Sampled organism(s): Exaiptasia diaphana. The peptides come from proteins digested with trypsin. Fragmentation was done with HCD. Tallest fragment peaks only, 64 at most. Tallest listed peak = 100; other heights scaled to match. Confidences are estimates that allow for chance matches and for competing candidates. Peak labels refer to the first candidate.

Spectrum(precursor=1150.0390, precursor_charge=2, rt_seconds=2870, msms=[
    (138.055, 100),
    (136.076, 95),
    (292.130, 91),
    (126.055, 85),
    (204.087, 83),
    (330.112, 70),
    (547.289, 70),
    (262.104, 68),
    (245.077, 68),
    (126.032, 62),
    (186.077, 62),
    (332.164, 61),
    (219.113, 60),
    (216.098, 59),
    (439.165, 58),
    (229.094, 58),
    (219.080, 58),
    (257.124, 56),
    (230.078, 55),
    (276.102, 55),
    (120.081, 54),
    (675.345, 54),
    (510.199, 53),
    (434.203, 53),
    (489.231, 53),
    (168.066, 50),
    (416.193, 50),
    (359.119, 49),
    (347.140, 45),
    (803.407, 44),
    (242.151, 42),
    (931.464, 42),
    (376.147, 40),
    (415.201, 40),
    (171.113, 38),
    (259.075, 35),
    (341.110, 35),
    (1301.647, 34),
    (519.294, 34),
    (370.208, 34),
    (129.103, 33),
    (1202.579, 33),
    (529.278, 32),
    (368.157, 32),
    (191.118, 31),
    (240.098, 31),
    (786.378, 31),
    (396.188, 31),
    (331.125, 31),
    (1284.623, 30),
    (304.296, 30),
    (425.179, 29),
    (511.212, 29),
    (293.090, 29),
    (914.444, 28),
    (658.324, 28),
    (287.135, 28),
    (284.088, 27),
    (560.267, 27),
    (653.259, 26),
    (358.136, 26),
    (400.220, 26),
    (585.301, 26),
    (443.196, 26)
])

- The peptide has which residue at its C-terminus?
  Glutamate, E.

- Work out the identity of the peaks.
  * 120.081 = immonium F
* 136.076 = immonium Y
* 191.118 = a2
* 219.113 = b2
* 229.094 = int(GGN)
* 242.151 = int(AIG)
* 245.077 = y2-NH3
* 262.104 = y2
* 287.135 = int(ASQ)
* 332.164 = int(M(+15.99)AI)
* 347.140 = int(QM(+15.99)A)
* 358.136 = y4-H2O
* 359.119 = y4-NH3
* 370.208 = int(QLQ)
* 376.147 = y4
* 400.220 = int(ASQL)
* 416.193 = b4-H2O
* 434.203 = b4
* 439.165 = int(YQM(+15.99))
* 489.231 = y5
* 510.199 = int(YQM(+15.99)A)
* 519.294 = a5
* 529.278 = b5-H2O
* 547.289 = b5
* 560.267 = y6
* 658.324 = b6-NH3
* 675.345 = b6
* 786.378 = b7-NH3
* 803.407 = b7
* 914.444 = b8-NH3
* 931.464 = b8
* 1202.579 = b11
* 1284.623 = b12-NH3
* 1301.647 = b12

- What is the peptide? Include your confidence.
  1. FASQLQQQGVDVYQM(+15.99)AIGGNE (very high)